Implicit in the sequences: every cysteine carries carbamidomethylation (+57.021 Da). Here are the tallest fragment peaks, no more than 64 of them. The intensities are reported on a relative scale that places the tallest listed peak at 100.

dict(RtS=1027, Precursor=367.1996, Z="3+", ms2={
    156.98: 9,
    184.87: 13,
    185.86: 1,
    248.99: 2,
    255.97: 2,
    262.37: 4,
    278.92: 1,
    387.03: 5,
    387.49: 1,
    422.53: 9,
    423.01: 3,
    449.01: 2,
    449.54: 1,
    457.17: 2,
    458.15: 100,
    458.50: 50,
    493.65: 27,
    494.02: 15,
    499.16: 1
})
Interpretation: LAAATDRPER, high
Modifications: none; Chemical formula: C45H78N16O16; Calculated mass: 1098.5782 Da; Bond coverage: 4 of 9; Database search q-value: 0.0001; Measured neutral mass: 1098.577 Da
What each peak is: 156.98 y1-H2O+ or a2+, 387.03 y6++, 422.53 y7++, 458.15 y8++, 493.65 y9++

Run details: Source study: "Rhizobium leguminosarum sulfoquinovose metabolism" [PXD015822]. The sample analysed here came from Rhizobium cf. leguminosarum. Conditions of this sample: material: whole cell lysate; treatment: sulfoquinovose. The protease here was trypsin. Fragmentation: CID; instrument: LTQ Orbitrap Elite. Fragments were measured at unit resolution, so match them within 0.5 m/z.